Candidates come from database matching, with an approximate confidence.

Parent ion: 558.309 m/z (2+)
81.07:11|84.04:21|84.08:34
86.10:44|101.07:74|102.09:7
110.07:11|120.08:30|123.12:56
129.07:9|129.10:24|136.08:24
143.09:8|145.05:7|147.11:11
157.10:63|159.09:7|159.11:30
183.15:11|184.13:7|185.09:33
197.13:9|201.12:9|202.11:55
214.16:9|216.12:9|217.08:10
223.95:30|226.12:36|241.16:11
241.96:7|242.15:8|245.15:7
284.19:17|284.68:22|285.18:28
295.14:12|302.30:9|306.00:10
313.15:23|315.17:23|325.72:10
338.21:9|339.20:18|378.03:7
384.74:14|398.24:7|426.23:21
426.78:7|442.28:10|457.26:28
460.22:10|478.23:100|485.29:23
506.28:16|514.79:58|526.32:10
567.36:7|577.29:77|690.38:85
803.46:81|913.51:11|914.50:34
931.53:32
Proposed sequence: SPQLLVYN(-nh3)AK
Match probability: 65%
Precursor neutral mass: 1114.603 Da
Ions assigned:
- y1, 147.11
- y3, 315.17
- y4, 478.23
- y5, 577.29
- y6, 690.38
- y7, 803.46
- y8, 931.53
- y9 2+, 514.79
- b2, 185.09
- b3, 313.15
- b4, 426.23
- y1-H2O, 129.10
- y2-NH3, 201.12
- y4-H2O, 460.22
- y8-NH3, 914.50
- y9-NH3 2+, 506.28
- b3-H2O, 295.14
- a2, 157.10
- a4, 398.24
- internal QL-CO, 214.16
- internal PQ, 226.12
- internal QL, 242.15
- internal PQL, 339.20
- imm(Q-NH3), 84.04
- imm(K-NH3), 84.08
- imm(L/I), 86.10
- imm(Q), 101.07
- imm(Y), 136.08

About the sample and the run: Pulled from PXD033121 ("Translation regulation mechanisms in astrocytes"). Organism: Mus musculus. Proteins were subjected to digestion with trypsin. MS/MS on Q Exactive HF, fragmentation by HCD.